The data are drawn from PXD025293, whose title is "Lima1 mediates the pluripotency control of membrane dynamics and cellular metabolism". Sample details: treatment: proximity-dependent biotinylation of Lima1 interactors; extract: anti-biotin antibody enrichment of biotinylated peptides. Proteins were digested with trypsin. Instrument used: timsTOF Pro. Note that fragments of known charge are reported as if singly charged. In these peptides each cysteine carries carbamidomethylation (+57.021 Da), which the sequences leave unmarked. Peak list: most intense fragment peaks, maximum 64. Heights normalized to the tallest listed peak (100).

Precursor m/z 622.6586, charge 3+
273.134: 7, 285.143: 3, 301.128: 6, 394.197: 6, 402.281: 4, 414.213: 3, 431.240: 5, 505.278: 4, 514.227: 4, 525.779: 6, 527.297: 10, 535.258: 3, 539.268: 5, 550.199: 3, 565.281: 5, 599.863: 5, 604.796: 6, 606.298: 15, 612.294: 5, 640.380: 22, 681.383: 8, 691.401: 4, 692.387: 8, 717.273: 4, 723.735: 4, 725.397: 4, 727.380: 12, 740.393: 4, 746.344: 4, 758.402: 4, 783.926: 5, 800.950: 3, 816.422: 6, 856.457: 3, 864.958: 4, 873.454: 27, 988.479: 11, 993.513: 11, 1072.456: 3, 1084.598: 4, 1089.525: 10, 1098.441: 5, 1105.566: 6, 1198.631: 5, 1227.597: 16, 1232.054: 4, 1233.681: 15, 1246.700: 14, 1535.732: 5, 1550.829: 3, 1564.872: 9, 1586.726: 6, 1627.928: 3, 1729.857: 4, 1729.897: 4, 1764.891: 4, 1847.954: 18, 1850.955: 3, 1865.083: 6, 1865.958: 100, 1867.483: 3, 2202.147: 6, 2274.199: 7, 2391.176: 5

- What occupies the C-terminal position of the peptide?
  Residue: arginine (R).

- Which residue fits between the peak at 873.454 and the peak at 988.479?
  Gap: 115.025 | Match: aspartate (D) | Residue mass: 115.027

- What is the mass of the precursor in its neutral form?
  1864.954 Da, calculated as (m/z − 1.00728) × 3.

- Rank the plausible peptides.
  HYLLLHTDGPLASSWR (confident, 99%)

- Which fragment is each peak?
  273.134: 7 a2+, 285.143: 3 unknown, 301.128: 6 b2+, 394.197: 6 unknown, 402.281: 4 unknown, 414.213: 3 b3+, 431.240: 5 unknown, 505.278: 4 unknown, 514.227: 4 unknown, 525.779: 6 unknown, 527.297: 10 b4+, 535.258: 3 y4+, 539.268: 5 unknown, 550.199: 3 unknown, 565.281: 5 unknown, 599.863: 5 unknown, 604.796: 6 y11-H2O++, 606.298: 15 y5+, 612.294: 5 unknown, 640.380: 22 b5+, 681.383: 8 unknown, 691.401: 4 unknown, 692.387: 8 unknown, 717.273: 4 unknown, 723.735: 4 unknown, 725.397: 4 unknown, 727.380: 12 unknown, 740.393: 4 unknown, 746.344: 4 unknown, 758.402: 4 unknown, 783.926: 5 unknown, 800.950: 3 unknown, 816.422: 6 unknown, 856.457: 3 unknown, 864.958: 4 y15++, 873.454: 27 y8+, 988.479: 11 y9+, 993.513: 11 b8+, 1072.456: 3 unknown, 1084.598: 4 unknown, 1089.525: 10 y10+, 1098.441: 5 unknown, 1105.566: 6 unknown, 1198.631: 5 unknown, 1227.597: 16 unknown, 1232.054: 4 unknown, 1233.681: 15 unknown, 1246.700: 14 unknown, 1535.732: 5 unknown, 1550.829: 3 unknown, 1564.872: 9 unknown, 1586.726: 6 unknown, 1627.928: 3 unknown, 1729.857: 4 unknown, 1729.897: 4 unknown, 1764.891: 4 unknown, 1847.954: 18 unknown, 1850.955: 3 unknown, 1865.083: 6 unknown, 1865.958: 100 p+, 1867.483: 3 unknown, 2202.147: 6 unknown, 2274.199: 7 unknown, 2391.176: 5 unknown

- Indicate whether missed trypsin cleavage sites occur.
  No site was missed.